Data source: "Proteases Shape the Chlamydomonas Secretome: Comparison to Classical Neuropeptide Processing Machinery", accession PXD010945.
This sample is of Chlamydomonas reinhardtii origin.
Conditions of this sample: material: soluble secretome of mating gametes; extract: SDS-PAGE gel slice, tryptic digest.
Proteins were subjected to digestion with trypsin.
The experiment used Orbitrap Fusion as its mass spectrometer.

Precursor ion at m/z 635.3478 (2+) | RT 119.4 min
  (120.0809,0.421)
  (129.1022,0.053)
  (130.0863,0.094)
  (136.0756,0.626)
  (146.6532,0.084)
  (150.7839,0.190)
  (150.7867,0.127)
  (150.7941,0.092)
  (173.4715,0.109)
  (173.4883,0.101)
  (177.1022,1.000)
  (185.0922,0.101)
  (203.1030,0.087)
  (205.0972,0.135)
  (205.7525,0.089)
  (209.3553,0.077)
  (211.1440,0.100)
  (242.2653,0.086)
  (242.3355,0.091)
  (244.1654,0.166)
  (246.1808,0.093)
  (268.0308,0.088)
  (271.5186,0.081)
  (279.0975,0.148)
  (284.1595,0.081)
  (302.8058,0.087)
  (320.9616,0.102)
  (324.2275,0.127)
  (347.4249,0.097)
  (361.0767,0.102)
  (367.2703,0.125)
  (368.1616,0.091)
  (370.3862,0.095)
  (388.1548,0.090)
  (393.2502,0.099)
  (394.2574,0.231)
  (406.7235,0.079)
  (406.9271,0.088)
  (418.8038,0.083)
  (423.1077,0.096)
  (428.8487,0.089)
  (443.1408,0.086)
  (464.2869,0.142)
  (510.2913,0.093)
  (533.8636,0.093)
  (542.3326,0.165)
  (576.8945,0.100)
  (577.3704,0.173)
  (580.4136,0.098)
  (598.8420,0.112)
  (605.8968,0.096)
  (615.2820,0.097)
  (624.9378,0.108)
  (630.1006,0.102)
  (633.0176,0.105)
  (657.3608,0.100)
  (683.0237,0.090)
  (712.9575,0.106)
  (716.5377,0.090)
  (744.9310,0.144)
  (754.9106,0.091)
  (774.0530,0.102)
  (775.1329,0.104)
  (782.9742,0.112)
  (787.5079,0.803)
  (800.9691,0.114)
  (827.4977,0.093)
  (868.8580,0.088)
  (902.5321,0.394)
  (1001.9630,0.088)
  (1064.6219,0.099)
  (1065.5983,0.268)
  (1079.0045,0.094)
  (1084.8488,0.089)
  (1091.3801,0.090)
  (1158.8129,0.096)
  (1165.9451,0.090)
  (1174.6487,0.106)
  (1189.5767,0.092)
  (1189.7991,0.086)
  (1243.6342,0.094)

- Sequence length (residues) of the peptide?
  Number of residues: 11.

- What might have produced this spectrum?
  * GFYDPLLAFVK, very strong

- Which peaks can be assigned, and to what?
  120.0809: imm. F; 129.1022: y1-H2O; 130.0863: y1-NH3; 136.0756: imm. Y; 177.1022: a2; 205.0972: b2; 211.1440: int PL; 246.1808: y2; 279.0975: int YD; 324.2275: int PLL; 368.1616: b3; 393.2502: y3; 394.2574: y7^2; 464.2869: y4; 542.3326: int PLLAF; 577.3704: y5; 787.5079: y7; 902.5321: y8; 1065.5983: y9

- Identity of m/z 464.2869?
  m/z 464.2869 is assigned as y4, that is, the last 4 residues (AFVK), charge 1+.

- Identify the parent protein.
  Cytokinin riboside 5'-monophosphate phosphoribohydrolase (CHLRE_07g340900v5, A0A2K3DKQ2), residues 218 to 228.

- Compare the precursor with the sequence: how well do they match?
  Against the calculated m/z of 635.3475, the error is +0.4 ppm.

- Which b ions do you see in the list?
  b2 and b3.